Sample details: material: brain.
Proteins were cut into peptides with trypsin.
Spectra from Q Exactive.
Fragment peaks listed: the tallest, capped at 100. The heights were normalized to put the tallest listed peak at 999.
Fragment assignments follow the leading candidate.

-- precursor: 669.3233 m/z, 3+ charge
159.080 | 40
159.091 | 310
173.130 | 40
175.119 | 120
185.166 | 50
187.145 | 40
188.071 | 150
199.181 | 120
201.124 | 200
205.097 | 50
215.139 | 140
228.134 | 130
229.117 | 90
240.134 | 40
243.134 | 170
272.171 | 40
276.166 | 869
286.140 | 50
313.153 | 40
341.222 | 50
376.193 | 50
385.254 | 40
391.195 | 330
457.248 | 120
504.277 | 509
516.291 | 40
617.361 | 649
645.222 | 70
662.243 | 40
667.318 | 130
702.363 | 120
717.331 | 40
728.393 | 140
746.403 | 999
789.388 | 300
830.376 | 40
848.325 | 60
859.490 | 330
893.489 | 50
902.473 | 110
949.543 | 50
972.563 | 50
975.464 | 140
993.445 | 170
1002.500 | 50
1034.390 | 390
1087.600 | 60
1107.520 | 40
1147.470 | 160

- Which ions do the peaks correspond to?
  immonium W (159.091); y1 (175.119); int. DL-CO (201.124); int. LE-CO (215.139); int. LN (228.134); int. DL (229.117); int. LE (243.134); y2 (276.166); b3 (286.140); y3 (391.195); y4 (504.277); y5 (617.361); b6-NH3 (645.222); b6 (662.243); y6-H2O (728.393); y6 (746.403); b7 (848.325); y7 (859.490); y8 (972.563); b9 (1034.390); y9 (1087.600); b10 (1147.470)

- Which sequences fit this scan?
  DGLNDM[Oxidation]WADLLELIDTR, probability 99%

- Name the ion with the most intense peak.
  That peak, m/z 746.403, is y6: the last 6 residues (ELIDTR), charge 1+.